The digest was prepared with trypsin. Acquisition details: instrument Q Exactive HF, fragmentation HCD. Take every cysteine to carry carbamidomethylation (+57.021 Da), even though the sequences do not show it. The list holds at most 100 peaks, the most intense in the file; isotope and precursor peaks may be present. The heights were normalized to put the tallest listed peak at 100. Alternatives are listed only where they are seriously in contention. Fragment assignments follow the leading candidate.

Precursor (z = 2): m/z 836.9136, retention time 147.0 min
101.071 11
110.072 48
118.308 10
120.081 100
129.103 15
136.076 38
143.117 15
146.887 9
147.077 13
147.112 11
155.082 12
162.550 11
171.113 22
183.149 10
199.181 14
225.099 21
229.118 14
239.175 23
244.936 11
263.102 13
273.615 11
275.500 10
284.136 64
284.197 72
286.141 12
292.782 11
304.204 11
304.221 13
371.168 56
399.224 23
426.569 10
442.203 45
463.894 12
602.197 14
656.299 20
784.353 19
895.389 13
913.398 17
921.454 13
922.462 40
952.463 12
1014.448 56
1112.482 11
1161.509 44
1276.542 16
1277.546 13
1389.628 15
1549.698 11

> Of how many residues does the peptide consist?
Residues: 15.

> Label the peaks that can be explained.
| m/z | ion |
|---|---|
| 147.08 | y(1) +Q |
| 284.14 | y(2) +H |
| 371.17 | y(3) +S |
| 442.20 | y(4) +A |
| 656.30 | y(6) +DV |
| 784.35 | y(7) +Q |
| 913.40 | y(8) +E |
| 1014.45 | y(9) +T |
| 1161.51 | y(10) +F |
| 1276.54 | y(11) +D |
| 1389.63 | y(12) +L |
| 171.11 | b(2) +LG |
| 284.20 | b(3) +I |
| 895.39 | y(8)-18 |
| 143.12 | a(2) |
| 225.10 | SH internal |
| 229.12 | LD internal |
| 263.10 | DF internal |
| 286.14 | DVA internal |
| 399.22 | GILD internal |
| 101.07 | immonium Q |
| 110.07 | immonium H |
| 120.08 | immonium F |
| 1277.55 | y(11)+i |

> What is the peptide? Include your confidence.
#1 LGILDFTEQDVASHQ (confident, 99%)

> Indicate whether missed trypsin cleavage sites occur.
No site was missed.

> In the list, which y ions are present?
y1, y2, y3, y4, y6, y7, y8, y9, y10, y11 and y12.

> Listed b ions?
b2 and b3.